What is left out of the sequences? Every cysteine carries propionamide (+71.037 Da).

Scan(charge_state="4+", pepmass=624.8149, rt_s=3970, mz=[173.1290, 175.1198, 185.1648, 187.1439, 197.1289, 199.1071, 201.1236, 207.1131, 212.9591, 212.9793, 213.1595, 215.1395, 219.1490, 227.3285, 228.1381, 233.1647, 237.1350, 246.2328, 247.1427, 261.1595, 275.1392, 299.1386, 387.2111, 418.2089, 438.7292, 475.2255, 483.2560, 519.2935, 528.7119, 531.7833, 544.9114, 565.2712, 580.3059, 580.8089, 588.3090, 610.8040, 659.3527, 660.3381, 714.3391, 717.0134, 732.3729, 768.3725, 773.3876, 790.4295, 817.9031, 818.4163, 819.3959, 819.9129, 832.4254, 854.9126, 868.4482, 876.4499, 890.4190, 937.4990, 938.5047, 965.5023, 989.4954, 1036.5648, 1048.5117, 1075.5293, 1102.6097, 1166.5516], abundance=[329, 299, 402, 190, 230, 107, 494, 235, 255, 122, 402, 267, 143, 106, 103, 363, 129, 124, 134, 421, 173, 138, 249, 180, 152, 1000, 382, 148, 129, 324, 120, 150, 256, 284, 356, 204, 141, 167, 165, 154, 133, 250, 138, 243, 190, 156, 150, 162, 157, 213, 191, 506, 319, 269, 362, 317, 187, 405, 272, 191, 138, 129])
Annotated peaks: [(175.12, "y1"), (418.21, "y4"), (475.23, "y5"), (588.31, "y6"), (659.35, "y7"), (773.39, "y8"), (1048.51, "y11"), (768.37, "y15++"), (817.90, "y16++"), (717.01, "y21+++"), (201.12, "b2"), (173.13, "a2")]
Hits:
* LSFGDTLQVHNVHGAFNALGGADR [90%]
Modifications: none; Elemental formula: C109H166N34O34; Intensity explained: 26%; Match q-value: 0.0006; Protein: Endoplasmic reticulum-Golgi intermediate compartment protein (ERGIC1, A0AAA9T3D4); Protein's organism: Bos taurus; Precursor neutral mass: 2495.230 Da; Order taken from the database: L1-S2, G4-Q8, H10-H13, G14-F16, G21-D23

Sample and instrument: The material is from Bos taurus. Conditions of this sample: strain: German Holstein; material: kidney cortex and medulla; medium: total mixed ration, 15% crude protein. The peptides result from digestion with trypsin. Instrument for these spectra: Q Exactive HF.